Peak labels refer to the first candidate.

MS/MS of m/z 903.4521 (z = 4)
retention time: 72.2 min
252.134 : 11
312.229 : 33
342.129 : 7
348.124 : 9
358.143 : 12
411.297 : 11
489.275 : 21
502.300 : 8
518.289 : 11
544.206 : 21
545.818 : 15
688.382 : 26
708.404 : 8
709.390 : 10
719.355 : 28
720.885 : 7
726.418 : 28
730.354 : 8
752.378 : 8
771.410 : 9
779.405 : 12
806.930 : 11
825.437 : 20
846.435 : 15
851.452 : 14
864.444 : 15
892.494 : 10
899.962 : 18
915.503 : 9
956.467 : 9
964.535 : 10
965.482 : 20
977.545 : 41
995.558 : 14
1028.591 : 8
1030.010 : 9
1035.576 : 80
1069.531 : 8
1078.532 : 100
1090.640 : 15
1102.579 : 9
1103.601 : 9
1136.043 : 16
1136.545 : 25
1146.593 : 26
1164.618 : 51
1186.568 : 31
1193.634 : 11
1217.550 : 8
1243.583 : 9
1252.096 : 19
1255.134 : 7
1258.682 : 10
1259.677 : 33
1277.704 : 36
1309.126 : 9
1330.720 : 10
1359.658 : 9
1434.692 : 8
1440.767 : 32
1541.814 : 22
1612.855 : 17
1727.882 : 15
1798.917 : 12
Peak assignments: y4 at 502.300 | y5 at 688.382 | y6 at 825.437 | y8 at 1035.576 | y8++ at 518.289 | y9 at 1164.618 | y10 at 1277.704 | y11 at 1440.767 | y11++ at 720.885 | y12 at 1541.814 | y12++ at 771.410 | y13 at 1612.855 | y13++ at 806.930 | y14 at 1727.882 | y14++ at 864.444 | y15 at 1798.917 | y15++ at 899.962 | y16++ at 965.482 | y17++ at 1030.010 | y18++ at 1078.532 | y18+++ at 719.355 | y19++ at 1136.043 | y20++ at 1186.568 | y21++ at 1252.096 | b3 at 312.229 | b4 at 411.297 | b7 at 726.418 | b10 at 995.558 | y18-H2O++ at 1069.531 | y21-NH3++ at 1243.583 | y25-NH3++ at 1434.692 | b7-H2O at 708.404 | b7-NH3 at 709.390 | b10-H2O at 977.545 | int DPE at 342.129 | int MTD at 348.124 | int PEM at 358.143 | int PEMAD at 544.206 | y19++ 13C at 1136.545
Peptide call: VVLVNSNPATIMTDPEMADATYIEPIHWEVVR
Match probability: 99%
Error: -1.5 ppm
Explained intensity: 74%
Bonds covered: 21 of 31
Taxon: Photorhabdus laumondii
Precursor neutral mass: 3609.779 Da

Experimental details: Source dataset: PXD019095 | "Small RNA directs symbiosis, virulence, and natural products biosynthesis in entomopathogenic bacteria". Biological source: Photorhabdus laumondii. Proteins were subjected to digestion with trypsin. Instrument = Q Exactive.